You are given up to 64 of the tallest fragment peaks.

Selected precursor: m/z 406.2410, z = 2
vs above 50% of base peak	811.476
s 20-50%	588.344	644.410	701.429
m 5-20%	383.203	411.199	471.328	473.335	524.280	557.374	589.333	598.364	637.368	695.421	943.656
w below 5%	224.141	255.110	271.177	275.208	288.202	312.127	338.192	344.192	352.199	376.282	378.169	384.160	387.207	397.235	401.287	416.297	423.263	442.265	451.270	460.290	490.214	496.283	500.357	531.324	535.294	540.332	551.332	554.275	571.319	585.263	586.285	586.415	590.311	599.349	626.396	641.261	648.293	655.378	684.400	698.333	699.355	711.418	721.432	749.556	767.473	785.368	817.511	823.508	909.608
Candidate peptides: no confident match
Neutral mass: 810.467 Da

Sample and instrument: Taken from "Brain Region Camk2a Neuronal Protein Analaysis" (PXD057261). The material is from Mus musculus. Conditions of this sample: extract: BONCAT-labelled protein enrichment (DBCO beads). The enzyme used for digestion was trypsin. Instrument used: timsTOF Pro.